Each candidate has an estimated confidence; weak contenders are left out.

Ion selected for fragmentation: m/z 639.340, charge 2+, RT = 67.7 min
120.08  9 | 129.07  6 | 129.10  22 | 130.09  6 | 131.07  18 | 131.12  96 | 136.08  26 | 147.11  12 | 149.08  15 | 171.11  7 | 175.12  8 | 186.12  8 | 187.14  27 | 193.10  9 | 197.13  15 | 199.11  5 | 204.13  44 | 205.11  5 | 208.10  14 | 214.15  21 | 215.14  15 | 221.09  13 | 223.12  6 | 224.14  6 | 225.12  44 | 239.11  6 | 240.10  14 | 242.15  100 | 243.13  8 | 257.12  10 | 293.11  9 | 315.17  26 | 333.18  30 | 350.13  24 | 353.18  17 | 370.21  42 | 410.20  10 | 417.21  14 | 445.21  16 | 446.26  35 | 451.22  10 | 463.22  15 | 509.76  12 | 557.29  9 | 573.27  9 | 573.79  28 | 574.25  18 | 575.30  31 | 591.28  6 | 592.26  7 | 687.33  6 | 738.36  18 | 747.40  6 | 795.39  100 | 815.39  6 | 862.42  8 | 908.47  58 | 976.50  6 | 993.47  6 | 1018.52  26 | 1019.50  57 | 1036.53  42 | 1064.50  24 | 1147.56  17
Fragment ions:
- y1 +K, 147.11
- y2 +G, 204.13
- y3 +E, 333.18
- y4 +L, 446.26
- y5 +E, 575.30
- y6 +Y, 738.36
- y7 +G, 795.39
- y8 +L, 908.47
- y9 +Q, 1036.53
- b2 +LQ, 242.15
- b3 +Q, 370.21
- y1-H2O, 129.10
- y1-NH3, 130.09
- y2-H2O, 186.12
- y3-H2O, 315.17
- y5-H2O, 557.29
- y9-H2O, 1018.52
- y9-NH3, 1019.50
- y9-H2O 2+, 509.76
- y10-NH3, 1147.56
- y10-H2O 2+, 573.79
- b2-H2O, 224.14
- b2-NH3, 225.12
- b3-NH3, 353.18
- b7-NH3, 815.39
- a2, 214.15
- LG internal, 171.11
- GY-CO internal, 193.10
- GY internal, 221.09
- EL internal, 243.13
- QQ internal, 257.12
- YE internal, 293.11
- GYE internal, 350.13
- LGYE internal, 463.22
- immonium Y, 136.08
Leading candidate: LQQLGYELEGK
Certainty: 99%
Other contenders: -
Modifications: none
Elemental formula: C57H92N14O19
Bond coverage: 9 of 10
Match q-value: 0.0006
Protein match: 2-isopropylmalate synthase (AXG93_1200s1730, A0A176WL07)
Location: 449-459
Order taken from the database: L1-Q2
Further peaks fit a co-eluting peptide: TIAMDSTDGLVR (2+, m/z 639.82): y1 175.12, b2 215.14, b4 417.21, y7 747.40, y8 862.42, y9 993.47, y10 1064.50

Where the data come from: Sample from Marchantia polymorpha. Protease for the digest: trypsin. Recorded with HCD fragmentation (instrument: Orbitrap Exploris 480).